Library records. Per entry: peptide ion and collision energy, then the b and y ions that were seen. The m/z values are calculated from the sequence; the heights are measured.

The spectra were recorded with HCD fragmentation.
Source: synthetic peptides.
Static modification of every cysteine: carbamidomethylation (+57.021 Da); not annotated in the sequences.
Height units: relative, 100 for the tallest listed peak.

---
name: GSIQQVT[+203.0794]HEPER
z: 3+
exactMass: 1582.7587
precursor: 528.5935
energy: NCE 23
peaks:
- MZ: 145.0608
  height: 20
  label: "b2"
- MZ: 175.1190
  height: 22
  label: "y1"
- MZ: 258.1448
  height: 24
  label: "b3"
- MZ: 386.2034
  height: 24
  label: "b4"
- MZ: 401.2143
  height: 100
  label: "y3"
- MZ: 514.2620
  height: 22
  label: "b5"
- MZ: 530.2569
  height: 56
  label: "y4"
- MZ: 535.7593
  height: 6
  label: "y7(2+)"
- MZ: 599.7886
  height: 40
  label: "y8(2+)"
- MZ: 613.3304
  height: 24
  label: "b6"
- MZ: 663.8179
  height: 76
  label: "y9(2+)"
- MZ: 667.3158
  height: 44
  label: "y5"
- MZ: 720.3599
  height: 33
  label: "y10(2+)"

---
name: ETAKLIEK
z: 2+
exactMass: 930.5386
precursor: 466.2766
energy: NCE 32
peaks:
- MZ: 147.1128
  height: 100
  label: "y1"
- MZ: 231.0975
  height: 15
  label: "b2"
- MZ: 276.1554
  height: 54
  label: "y2"
- MZ: 315.7129
  height: 8
  label: "y5(2+)"
- MZ: 351.2314
  height: 21
  label: "y6(2+)"
- MZ: 389.2395
  height: 45
  label: "y3"
- MZ: 401.7553
  height: 40
  label: "y7(2+)"
- MZ: 430.2296
  height: 8
  label: "b4"
- MZ: 502.3235
  height: 68
  label: "y4"
- MZ: 543.3137
  height: 23
  label: "b5"
- MZ: 630.4185
  height: 47
  label: "y5"
- MZ: 656.3978
  height: 18
  label: "b6"
- MZ: 701.4556
  height: 70
  label: "y6"
- MZ: 785.4404
  height: 13
  label: "b7"
- MZ: 802.5033
  height: 16
  label: "y7"

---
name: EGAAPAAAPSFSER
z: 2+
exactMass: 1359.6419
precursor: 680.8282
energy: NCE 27
peaks:
- MZ: 175.1190
  height: 2
  label: "y1"
- MZ: 187.0713
  height: 4
  label: "b2"
- MZ: 258.1085
  height: 39
  label: "b3"
- MZ: 329.1456
  height: 18
  label: "b4"
- MZ: 391.1936
  height: 2
  label: "y3"
- MZ: 426.1983
  height: 3
  label: "b5"
- MZ: 497.2354
  height: 4
  label: "b6"
- MZ: 516.7591
  height: 94
  label: "y10(2+)"
- MZ: 552.2776
  height: 14
  label: "y11(2+)"
- MZ: 568.2725
  height: 7
  label: "b7"
- MZ: 625.2940
  height: 1
  label: "y5"
- MZ: 639.3097
  height: 6
  label: "b8"
- MZ: 722.3468
  height: 55
  label: "y6"
- MZ: 793.3839
  height: 26
  label: "y7"
- MZ: 864.4210
  height: 24
  label: "y8"
- MZ: 935.4581
  height: 12
  label: "y9"
- MZ: 1032.5109
  height: 100
  label: "y10"
- MZ: 1103.5480
  height: 3
  label: "y11"

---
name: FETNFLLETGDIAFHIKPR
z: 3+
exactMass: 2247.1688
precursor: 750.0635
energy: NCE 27
peaks:
- MZ: 272.1717
  height: 11
  label: "y2"
- MZ: 277.1183
  height: 46
  label: "b2"
- MZ: 378.1660
  height: 8
  label: "b3"
- MZ: 400.2667
  height: 15
  label: "y3"
- MZ: 492.2089
  height: 5
  label: "b4"
- MZ: 513.3508
  height: 6
  label: "y4"
- MZ: 577.3275
  height: 14
  label: "y10(2+)"
- MZ: 627.8513
  height: 31
  label: "y11(2+)"
- MZ: 639.2773
  height: 10
  label: "b5"
- MZ: 692.3726
  height: 53
  label: "y12(2+)"
- MZ: 748.9146
  height: 100
  label: "y13(2+)"
- MZ: 797.4781
  height: 7
  label: "y6"
- MZ: 805.4567
  height: 66
  label: "y14(2+)"
- MZ: 868.5152
  height: 11
  label: "y7"
- MZ: 878.9908
  height: 39
  label: "y15(2+)"
- MZ: 936.0123
  height: 16
  label: "y16(2+)"
- MZ: 981.5992
  height: 8
  label: "y8"
- MZ: 986.5362
  height: 47
  label: "y17(2+)"
- MZ: 1051.0575
  height: 9
  label: "y18(2+)"
- MZ: 1153.6477
  height: 6
  label: "y10"
- MZ: 1254.6953
  height: 10
  label: "y11"
- MZ: 1383.7379
  height: 7
  label: "y12"

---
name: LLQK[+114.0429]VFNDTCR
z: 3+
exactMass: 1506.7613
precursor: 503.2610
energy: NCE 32
peaks:
- MZ: 175.1190
  height: 11
  label: "y1"
- MZ: 227.1754
  height: 26
  label: "b2"
- MZ: 335.1496
  height: 14
  label: "y2"
- MZ: 355.2340
  height: 6
  label: "b3"
- MZ: 406.6714
  height: 5
  label: "y6(2+)"
- MZ: 436.1973
  height: 51
  label: "y3"
- MZ: 551.2242
  height: 54
  label: "y4"
- MZ: 577.2746
  height: 16
  label: "y8(2+)"
- MZ: 597.3719
  height: 9
  label: "b4"
- MZ: 641.3038
  height: 4
  label: "y9(2+)"
- MZ: 665.2672
  height: 91
  label: "y5"
- MZ: 696.4403
  height: 10
  label: "b5"
- MZ: 812.3356
  height: 100
  label: "y6"
- MZ: 911.4040
  height: 52
  label: "y7"
- MZ: 1153.5419
  height: 10
  label: "y8"

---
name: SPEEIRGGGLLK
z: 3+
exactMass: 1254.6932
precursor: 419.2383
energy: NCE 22
peaks:
- MZ: 147.1128
  height: 8
  label: "y1"
- MZ: 185.0921
  height: 12
  label: "b2"
- MZ: 314.1347
  height: 2
  label: "b3"
- MZ: 350.7269
  height: 4
  label: "y7(2+)"
- MZ: 407.2689
  height: 19
  label: "y8(2+)"
- MZ: 443.1772
  height: 4
  label: "b4"
- MZ: 471.7902
  height: 19
  label: "y9(2+)"
- MZ: 498.7591
  height: 4
  label: "b10(2+)"
- MZ: 536.3115
  height: 100
  label: "y10(2+)"
- MZ: 584.8379
  height: 50
  label: "y11(2+)"
- MZ: 996.5109
  height: 4
  label: "b10"

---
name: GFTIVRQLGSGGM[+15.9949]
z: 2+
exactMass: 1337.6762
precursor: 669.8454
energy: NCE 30
peaks:
- MZ: 166.0532
  height: 100
  label: "y1"
- MZ: 205.0972
  height: 28
  label: "b2"
- MZ: 223.0747
  height: 70
  label: "y2"
- MZ: 280.0962
  height: 65
  label: "y3"
- MZ: 306.1448
  height: 57
  label: "b3"
- MZ: 367.1282
  height: 39
  label: "y4"
- MZ: 419.2289
  height: 12
  label: "b4"
- MZ: 424.1497
  height: 61
  label: "y5"
- MZ: 517.2766
  height: 5
  label: "y10(2+)"
- MZ: 537.2337
  height: 18
  label: "y6"
- MZ: 665.2923
  height: 6
  label: "y7"
- MZ: 674.3984
  height: 24
  label: "b6"
- MZ: 802.4570
  height: 22
  label: "b7"
- MZ: 821.3934
  height: 48
  label: "y8"
- MZ: 915.5411
  height: 83
  label: "b8"
- MZ: 920.4619
  height: 71
  label: "y9"
- MZ: 972.5625
  height: 36
  label: "b9"
- MZ: 1033.5459
  height: 23
  label: "y10"
- MZ: 1059.5946
  height: 35
  label: "b10"
- MZ: 1116.6160
  height: 28
  label: "b11"
- MZ: 1173.6375
  height: 26
  label: "b12"

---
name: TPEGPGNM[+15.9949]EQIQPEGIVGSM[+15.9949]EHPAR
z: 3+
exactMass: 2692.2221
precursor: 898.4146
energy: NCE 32
peaks:
- MZ: 175.1190
  height: 18
  label: "y1"
- MZ: 199.1077
  height: 24
  label: "b2"
- MZ: 328.1503
  height: 16
  label: "b3"
- MZ: 343.2088
  height: 58
  label: "y3"
- MZ: 385.1718
  height: 7
  label: "b4"
- MZ: 422.1925
  height: 6
  label: "y7(2+)"
- MZ: 450.7032
  height: 13
  label: "y8(2+)"
- MZ: 480.2677
  height: 32
  label: "y4"
- MZ: 500.2375
  height: 15
  label: "y9(2+)"
- MZ: 585.2902
  height: 13
  label: "y11(2+)"
- MZ: 609.3104
  height: 15
  label: "y5"
- MZ: 649.8115
  height: 10
  label: "y12(2+)"
- MZ: 653.2889
  height: 14
  label: "b7"
- MZ: 698.3379
  height: 69
  label: "y13(2+)"
- MZ: 762.3672
  height: 5
  label: "y14(2+)"
- MZ: 800.3243
  height: 24
  label: "b8"
- MZ: 843.3777
  height: 20
  label: "y7"
- MZ: 900.3992
  height: 74
  label: "y8"
- MZ: 929.3669
  height: 33
  label: "b9"
- MZ: 999.4677
  height: 64
  label: "y9"
- MZ: 1057.4255
  height: 62
  label: "b10"
- MZ: 1112.5518
  height: 8
  label: "y10"
- MZ: 1169.5731
  height: 31
  label: "y11"
- MZ: 1170.5095
  height: 44
  label: "b11"
- MZ: 1183.5469
  height: 7
  label: "y22(2+)"
- MZ: 1298.5681
  height: 51
  label: "b12"
- MZ: 1395.6686
  height: 100
  label: "y13"
- MZ: 1523.7271
  height: 9
  label: "y14"